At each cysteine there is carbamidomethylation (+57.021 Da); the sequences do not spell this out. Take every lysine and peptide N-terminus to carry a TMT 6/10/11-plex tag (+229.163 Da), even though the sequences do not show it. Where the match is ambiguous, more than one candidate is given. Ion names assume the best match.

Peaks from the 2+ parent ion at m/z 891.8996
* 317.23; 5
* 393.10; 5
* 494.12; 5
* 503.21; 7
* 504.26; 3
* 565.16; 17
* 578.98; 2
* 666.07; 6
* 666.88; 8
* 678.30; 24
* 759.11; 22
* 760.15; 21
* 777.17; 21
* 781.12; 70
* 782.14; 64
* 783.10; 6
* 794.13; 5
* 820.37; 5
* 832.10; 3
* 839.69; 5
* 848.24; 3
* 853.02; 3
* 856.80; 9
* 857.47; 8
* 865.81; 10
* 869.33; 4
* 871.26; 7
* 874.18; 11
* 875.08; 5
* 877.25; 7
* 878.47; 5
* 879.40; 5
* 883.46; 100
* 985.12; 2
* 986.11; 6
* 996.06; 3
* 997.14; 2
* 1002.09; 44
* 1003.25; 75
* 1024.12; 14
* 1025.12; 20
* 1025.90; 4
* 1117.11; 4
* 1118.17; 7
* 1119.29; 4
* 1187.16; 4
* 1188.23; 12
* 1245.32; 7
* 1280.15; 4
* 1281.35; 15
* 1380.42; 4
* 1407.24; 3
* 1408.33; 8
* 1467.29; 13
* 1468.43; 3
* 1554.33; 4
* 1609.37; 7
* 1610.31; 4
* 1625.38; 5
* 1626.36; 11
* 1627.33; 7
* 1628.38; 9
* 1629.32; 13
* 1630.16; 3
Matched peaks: y6 at 759.11; y8 +NE at 1002.09; y9 +D at 1117.11; b2 +SW at 503.21; b3 +Y at 666.07; b4 +D at 781.12; b6 +NE at 1024.12; b7 +Y at 1187.16; b9 +GY at 1407.24; y5-NH3 at 578.98; y7-NH3 at 871.26; y8-NH3 at 985.12; b5-H2O at 877.25
Ranked matches:
* SWYDNEYGYSNR, confident
Chemical formula: C77[13C]4H108N19[15N]O26 | Mass error: -0.1 ppm | Backbone bonds with an ion: 6 of 11 | Precursor neutral mass: 1781.785 Da | Specificity: one end was not made by the enzyme | Order taken from the database: S1-W2, N5-E6, G8-Y9, S10-R12

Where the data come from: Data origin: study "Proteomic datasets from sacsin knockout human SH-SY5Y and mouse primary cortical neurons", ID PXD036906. Organism(s): Mus musculus. The proteins were cleaved with trypsin. Spectra were acquired by CID fragmentation. Fragment m/z values are accurate only to about 0.5.